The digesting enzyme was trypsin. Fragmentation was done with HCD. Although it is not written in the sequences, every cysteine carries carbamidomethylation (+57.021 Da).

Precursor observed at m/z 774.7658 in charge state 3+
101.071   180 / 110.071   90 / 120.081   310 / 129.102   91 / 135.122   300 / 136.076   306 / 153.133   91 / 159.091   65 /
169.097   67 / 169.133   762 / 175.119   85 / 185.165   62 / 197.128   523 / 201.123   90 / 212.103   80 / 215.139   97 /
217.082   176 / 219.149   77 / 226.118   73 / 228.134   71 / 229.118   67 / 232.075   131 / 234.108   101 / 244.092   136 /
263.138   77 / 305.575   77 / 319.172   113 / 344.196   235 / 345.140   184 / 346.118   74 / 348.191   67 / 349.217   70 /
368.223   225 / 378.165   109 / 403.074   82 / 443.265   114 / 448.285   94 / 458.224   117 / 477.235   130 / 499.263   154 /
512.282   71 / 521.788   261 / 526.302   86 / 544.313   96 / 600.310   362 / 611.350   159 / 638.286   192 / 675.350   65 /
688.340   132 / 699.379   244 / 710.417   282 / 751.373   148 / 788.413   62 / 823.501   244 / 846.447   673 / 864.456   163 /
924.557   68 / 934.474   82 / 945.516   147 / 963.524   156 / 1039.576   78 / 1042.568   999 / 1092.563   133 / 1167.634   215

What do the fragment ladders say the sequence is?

The precursor at m/z 774.7658, charge 3+, has a neutral mass of 2321.276 Da.

With water plus a proton (19.018) as the starting point, the y ladder from the C-terminus reads:
y1 153.133: +134.115 = K(+6.02)
y3 368.223: +215.090 = a gap (could be N + T, or Q + S, in either order)
y4 499.263: +131.040 = M
y5 600.310: +101.047 = T
y6 699.379: +99.069 = V
y7 846.447: +147.068 = F
y8 945.516: +99.069 = V
y9 1042.568: +97.052 = P
The last y ion falls 1279.71 short of MH+, which corresponds to an unresolved gap

The b ladder begins at 1.007 (a proton) and is read from the N-terminus:
b ion 349.217: +348.210 = an unresolved gap
b ion 448.285: +99.068 = V
b ion 611.350: +163.065 = Y
b ion 710.417: +99.067 = V
b ion 823.501: +113.084 = L/I
b ion 1039.576: +216.075 = a gap (could be D + T, or E + S, in either order)
b ion 1167.634: +128.058 = Q

From b 1167.634, y 1042.568 and the neutral mass: 113.09 = L/I

The steps fix (348.210 Da)VYVL(216.075 Da)QLPVFVTM(215.090 Da)K(+6), where a mass stands for residues that they leave open. L = Leu or Ile.

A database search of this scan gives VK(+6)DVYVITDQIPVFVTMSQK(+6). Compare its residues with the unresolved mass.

348.210 = VK(+6)D (calculated 348.210)
216.075 = TD (calculated 216.075)
215.090 = SQ (calculated 215.091)
Its calculated mass is 2321.274 Da, and the precursor gives 2321.276.

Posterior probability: 99%
Assigned peaks:
ion	m/z
y1	153.133
y3	368.223
y4	499.263
y5	600.310
y6	699.379
y7	846.447
y8	945.516
y9	1042.568
y9++	521.788
b3	349.217
b4	448.285
b5	611.350
b6	710.417
b7	823.501
b9	1039.576
b10	1167.634
y1-H2O	135.122
int PV-CO	169.133
int PV	197.128
int VT	201.123
int IT	215.139
int TD	217.082
int DQ	244.092
int VY	263.138
int PVF	344.196
int TDQ	345.140
int FVT	348.191
int DVY	378.165
int PVFV	443.265
int ITDQ	458.224
int DVYV	477.235
int K(+6)DVY	512.282
int PVFVT	544.313
int PVFVTM	675.350
imm(Q)	101.071
imm(F)	120.081
imm(Y)	136.076